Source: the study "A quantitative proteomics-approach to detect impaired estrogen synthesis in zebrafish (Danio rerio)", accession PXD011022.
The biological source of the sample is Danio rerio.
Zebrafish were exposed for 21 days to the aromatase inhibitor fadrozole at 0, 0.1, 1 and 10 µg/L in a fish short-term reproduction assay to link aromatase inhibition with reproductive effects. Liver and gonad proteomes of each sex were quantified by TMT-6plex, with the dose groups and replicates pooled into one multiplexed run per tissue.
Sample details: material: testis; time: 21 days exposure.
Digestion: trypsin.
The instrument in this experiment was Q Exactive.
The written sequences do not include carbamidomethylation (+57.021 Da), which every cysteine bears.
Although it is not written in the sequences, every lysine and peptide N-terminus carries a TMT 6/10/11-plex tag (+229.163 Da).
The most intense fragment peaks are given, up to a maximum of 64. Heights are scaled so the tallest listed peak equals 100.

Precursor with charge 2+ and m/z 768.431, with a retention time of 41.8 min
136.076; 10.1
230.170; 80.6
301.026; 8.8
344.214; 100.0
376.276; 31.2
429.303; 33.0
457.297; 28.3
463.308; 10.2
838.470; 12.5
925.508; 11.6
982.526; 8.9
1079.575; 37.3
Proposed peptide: NIPGSPFMSK
Assignment confidence: very high
Molecular formula: C64[13C]8H116N14[15N]2O18S | Theoretical neutral mass: 1534.8583 Da | Backbone bonds with an ion: 7 of 9 | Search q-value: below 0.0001 | Organism: Danio rerio | Neutral mass: 1534.847 Da | Order not shown by the fragments: P6-M8
Ion assignments:
230.170	intact tag
344.214	b1
376.276	y1
429.303	a2
457.297	b2
463.308	y2
838.470	y5
925.508	y6
982.526	y7
1079.575	y8